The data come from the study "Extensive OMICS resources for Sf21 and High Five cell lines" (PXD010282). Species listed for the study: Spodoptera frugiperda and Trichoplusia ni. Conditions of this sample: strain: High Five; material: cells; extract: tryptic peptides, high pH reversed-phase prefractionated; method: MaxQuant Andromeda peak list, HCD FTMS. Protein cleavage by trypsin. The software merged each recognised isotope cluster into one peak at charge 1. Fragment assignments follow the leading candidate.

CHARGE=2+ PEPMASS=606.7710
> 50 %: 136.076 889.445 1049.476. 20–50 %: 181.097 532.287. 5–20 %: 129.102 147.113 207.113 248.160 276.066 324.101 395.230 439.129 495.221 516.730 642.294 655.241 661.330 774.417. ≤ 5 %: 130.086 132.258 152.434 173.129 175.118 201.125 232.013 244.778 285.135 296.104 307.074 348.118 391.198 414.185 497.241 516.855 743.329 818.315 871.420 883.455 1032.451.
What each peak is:
| m/z | ion |
|---|---|
| 147.113 | y1 |
| 248.160 | y2 |
| 395.230 | y3 |
| 532.287 | y4 |
| 661.330 | y5 |
| 774.417 | y6 |
| 889.445 | y7 |
| 1049.476 | y8 |
| 324.101 | b2 |
| 439.129 | b3 |
| 818.315 | b6 |
| 129.102 | y1-18 |
| 130.086 | y1-17 |
| 1032.451 | y8-17 |
| 516.730 | y8-17^2 |
| 296.104 | a2 |
| 276.066 | int(C[Carbamidomethyl]D) |
| 285.135 | int(HF) |
| 495.221 | int(DLEH) |
| 136.076 | imm Y |
Leading candidate: YC[Carbamidomethyl]DLEHFTK
ID confidence: 0.99
Chemical formula: C54H77N13O17S
Explained intensity: 79%
Bond coverage: 8 of 8
Residues the ladder does not order: none